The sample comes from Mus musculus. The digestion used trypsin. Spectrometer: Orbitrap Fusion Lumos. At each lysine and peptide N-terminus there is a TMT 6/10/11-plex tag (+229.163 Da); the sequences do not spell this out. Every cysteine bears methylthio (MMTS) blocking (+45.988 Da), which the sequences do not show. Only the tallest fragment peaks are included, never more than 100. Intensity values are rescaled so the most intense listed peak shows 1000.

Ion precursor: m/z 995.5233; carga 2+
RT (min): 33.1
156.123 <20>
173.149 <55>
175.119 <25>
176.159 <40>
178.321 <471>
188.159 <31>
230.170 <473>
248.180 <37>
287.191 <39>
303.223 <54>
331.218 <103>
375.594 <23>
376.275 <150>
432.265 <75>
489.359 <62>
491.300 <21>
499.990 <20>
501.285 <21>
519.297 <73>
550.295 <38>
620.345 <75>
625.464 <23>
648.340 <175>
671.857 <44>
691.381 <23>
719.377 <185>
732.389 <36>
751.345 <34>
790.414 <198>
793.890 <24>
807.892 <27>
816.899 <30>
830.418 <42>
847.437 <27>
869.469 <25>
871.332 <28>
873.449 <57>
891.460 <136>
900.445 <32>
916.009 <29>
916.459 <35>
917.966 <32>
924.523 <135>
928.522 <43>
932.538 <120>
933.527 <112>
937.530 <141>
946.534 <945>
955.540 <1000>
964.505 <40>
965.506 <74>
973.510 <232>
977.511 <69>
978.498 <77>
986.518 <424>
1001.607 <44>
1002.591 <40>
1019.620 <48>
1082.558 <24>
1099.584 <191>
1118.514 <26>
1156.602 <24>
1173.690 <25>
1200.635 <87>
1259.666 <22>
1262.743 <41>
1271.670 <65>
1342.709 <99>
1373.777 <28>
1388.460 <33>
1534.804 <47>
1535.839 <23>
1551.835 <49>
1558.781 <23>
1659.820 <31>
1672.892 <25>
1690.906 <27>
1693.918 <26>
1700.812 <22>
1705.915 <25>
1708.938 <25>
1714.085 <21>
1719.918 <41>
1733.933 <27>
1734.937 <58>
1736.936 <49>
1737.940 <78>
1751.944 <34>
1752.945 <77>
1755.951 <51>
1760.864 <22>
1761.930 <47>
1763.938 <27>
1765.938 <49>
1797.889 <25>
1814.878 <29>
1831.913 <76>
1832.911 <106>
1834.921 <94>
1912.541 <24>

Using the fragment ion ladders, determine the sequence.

Precursor m/z = 995.5233, charge = 2+, neutral mass = 1989.032 Da.

Reading from the C-terminal end, the y series starts at water plus a proton (19.018):
y1 376.275: +357.257 = K(+229.16)
y2 489.359: +113.084 = L/I
y3 732.389: +243.030 = Y(+79.97)
y ion 1099.584: +367.195 = an unassigned stretch
y ion 1200.635: +101.051 = T
y ion 1271.670: +71.035 = A
y ion 1342.709: +71.039 = A
y ion 1558.781: +216.072 = a gap that fits D + T, or E + S (order open)
y ion 1659.820: +101.039 = T
From the final y ion to the whole peptide (MH+): 330.22 = T with the terminal +229.16

We read the b series from the N-terminus, starting from a proton (1.007):
b1 331.218: +330.211 = T with the terminal +229.16
b2 432.265: +101.047 = T
b3 519.297: +87.032 = S
b4 648.340: +129.043 = E
b5 719.377: +71.037 = A
b6 790.414: +71.037 = A
b7 891.460: +101.046 = T

That gives TTSEAAT[367.195 Da]Y[Phospho]LK; these steps do not settle the rest. Leu and Ile weigh the same, so both are written L.

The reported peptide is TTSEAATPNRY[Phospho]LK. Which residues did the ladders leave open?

The gap of 367.195 is PNR, calculated 367.197.
Its calculated mass is 1989.034 Da, and the precursor gives 1989.032.

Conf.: high, 99%
Peak annotations: p-H3PO4 2+ 946.534, cleaved tag 230.170, p-H2O 2+ 986.518, b6 790.414, y6 1099.584, b5 719.377, b4 648.340, y1 376.275, b7 891.460, b1 331.218, y9 1342.709, y7 1200.635, a4 620.345, b2 432.265, b3 519.297, y8 1271.670, y2 489.359, b7-H2O 873.449, a1 303.223, y9 2+ 671.857, y12 2+ 830.418, y6 2+ 550.295, y3 732.389, b11 2+ 751.345, y12 1659.820, b12 2+ 807.892, y6-NH3 1082.558, y11 1558.781, a5 691.381, b3-H2O 501.285, a3 491.300